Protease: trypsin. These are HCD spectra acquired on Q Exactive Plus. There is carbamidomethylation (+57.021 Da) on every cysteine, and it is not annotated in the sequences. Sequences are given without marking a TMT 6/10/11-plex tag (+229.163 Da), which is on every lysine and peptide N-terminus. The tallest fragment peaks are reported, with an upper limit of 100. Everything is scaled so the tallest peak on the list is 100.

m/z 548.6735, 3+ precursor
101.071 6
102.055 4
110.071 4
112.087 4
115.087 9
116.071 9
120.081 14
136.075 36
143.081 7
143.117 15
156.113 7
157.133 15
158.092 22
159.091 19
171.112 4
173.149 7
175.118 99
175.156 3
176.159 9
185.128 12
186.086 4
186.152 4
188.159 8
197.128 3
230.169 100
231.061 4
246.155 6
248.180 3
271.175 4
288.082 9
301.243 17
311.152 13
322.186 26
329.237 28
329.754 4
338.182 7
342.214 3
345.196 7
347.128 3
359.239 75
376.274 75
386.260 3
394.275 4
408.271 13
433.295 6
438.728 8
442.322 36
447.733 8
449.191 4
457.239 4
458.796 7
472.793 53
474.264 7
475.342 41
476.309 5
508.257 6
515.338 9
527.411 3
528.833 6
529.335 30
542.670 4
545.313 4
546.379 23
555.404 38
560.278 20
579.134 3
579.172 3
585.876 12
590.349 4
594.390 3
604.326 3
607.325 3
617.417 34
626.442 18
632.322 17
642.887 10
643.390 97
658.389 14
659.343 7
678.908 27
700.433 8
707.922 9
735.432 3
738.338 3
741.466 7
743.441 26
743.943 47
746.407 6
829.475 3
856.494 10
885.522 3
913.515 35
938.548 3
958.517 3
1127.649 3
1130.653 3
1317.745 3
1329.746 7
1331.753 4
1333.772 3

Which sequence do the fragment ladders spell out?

Precursor record: m/z 548.6735 | charge 3+ | neutral mass 1642.999 Da.

y ladder as read from the C-terminus, with water plus a proton (19.018) as the base:
y1 175.118: +156.100 = R
y3 359.239: +184.121 = a gap consistent with A + L/I
y4 474.264: +115.025 = D
y6 700.433: +226.169 = perhaps L/I + L/I
y7 829.475: +129.042 = E
y8 958.517: +129.042 = E
Subtract the last y ion from the whole peptide (MH+): 685.49 = a gap consistent with K(+229.16) + V, after taking off the terminal +229.16

These singly charged ions give only part of the sequence: [685.49 Da]EE[226.169 Da]D[184.121 Da]R.

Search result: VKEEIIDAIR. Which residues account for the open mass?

685.49: (tmt)-VK(tmt), 685.489 by calculation
226.169: II, 226.168 by calculation
184.121: AI, 184.121 by calculation
Total: 1643.002 Da calculated, 1642.999 Da from the precursor.

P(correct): 99%
Ions assigned: y1 (175.118) | y3 (359.239) | y4 (474.264) | y6 (700.433) | y7 (829.475) | y8 (958.517) | y9++ (658.389) | b1 (329.237) | b3++ (408.271) | b4++ (472.793) | b5++ (529.335) | b6++ (585.876) | b7++ (643.390) | b8++ (678.908) | y1-NH3 (158.092) | y2-NH3 (271.175) | y3-NH3 (342.214) | y4-NH3 (457.239) | a1 (301.243) | parent-H2O+++ (542.670) | imm. E (102.055) | imm. R-NH3 (112.087) | tag ion (230.169)